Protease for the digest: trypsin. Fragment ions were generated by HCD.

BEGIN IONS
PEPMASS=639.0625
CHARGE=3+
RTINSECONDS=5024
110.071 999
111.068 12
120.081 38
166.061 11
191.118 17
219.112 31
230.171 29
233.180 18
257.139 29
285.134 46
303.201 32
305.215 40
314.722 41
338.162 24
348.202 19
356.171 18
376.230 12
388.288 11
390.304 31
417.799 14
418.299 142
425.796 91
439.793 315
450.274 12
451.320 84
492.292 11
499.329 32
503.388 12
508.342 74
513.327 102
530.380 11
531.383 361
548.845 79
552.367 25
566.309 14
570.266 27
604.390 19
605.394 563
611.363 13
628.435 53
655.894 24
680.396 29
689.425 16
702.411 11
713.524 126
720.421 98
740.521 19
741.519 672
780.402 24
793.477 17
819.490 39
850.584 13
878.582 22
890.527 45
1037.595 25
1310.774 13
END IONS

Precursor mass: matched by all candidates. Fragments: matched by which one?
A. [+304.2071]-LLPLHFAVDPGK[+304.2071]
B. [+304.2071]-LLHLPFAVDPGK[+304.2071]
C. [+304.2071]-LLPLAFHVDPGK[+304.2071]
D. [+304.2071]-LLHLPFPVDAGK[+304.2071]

A

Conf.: 99%
Annotated peaks:
  110.071 imm H
  120.081 imm F
  191.118 internal-FA-CO
  219.112 internal-FA
  257.139 internal-HF-CO
  285.134 internal-HF
  303.201 y3^2
  305.215 tag ion
  348.202 internal-PLH
  356.171 internal-HFA
  390.304 a1
  418.299 b1
  439.793 b5^2
  451.320 y1
  503.388 a2
  508.342 y2
  513.327 b6^2
  531.383 b2
  548.845 b7^2
  566.309 internal-PLHFA
  605.394 y3
  628.435 b3
  655.894 b9^2
  702.411 y4-H2O
  713.524 a4
  720.421 y4
  741.519 b4
  819.490 y5
  850.584 a5
  878.582 b5
  890.527 y6
  1037.595 y7
  1310.774 b9